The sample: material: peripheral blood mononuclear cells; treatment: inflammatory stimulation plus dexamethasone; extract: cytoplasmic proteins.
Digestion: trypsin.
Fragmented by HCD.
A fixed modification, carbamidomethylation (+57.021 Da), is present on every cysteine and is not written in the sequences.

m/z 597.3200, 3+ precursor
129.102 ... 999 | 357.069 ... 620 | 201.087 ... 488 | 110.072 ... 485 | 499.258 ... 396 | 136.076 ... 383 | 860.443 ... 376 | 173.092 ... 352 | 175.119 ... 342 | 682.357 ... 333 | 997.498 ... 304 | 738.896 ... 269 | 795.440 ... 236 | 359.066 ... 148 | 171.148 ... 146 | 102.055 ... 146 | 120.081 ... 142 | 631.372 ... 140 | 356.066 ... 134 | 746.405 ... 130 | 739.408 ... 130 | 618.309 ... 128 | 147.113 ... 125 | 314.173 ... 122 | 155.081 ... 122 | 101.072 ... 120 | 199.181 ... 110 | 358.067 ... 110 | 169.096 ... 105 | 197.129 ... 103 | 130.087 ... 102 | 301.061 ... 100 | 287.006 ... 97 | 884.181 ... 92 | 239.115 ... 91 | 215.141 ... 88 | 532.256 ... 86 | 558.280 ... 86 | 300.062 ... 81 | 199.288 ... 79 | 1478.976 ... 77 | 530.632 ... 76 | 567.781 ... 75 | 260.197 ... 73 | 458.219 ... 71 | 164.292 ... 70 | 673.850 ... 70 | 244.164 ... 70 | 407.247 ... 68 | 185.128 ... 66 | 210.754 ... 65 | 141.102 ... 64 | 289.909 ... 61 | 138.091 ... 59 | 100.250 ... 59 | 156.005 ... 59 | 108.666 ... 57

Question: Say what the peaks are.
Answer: 102.06 E immonium, 110.07 H immonium, 173.09 a2, 175.12 y1, 201.09 b2, 239.12 internal-TH, 314.17 b3, 499.26 y8 2+, 530.63 y13 3+, 567.78 y9 2+, 618.31 y10 2+, 631.37 y5, 673.85 y11-NH3 2+, 682.36 y11 2+, 738.90 y12 2+, 746.41 y6, 795.44 y13 2+, 860.44 y7, 997.50 y8

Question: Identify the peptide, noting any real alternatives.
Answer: AELIKTHHNDTELIR (fairly confident, 90%)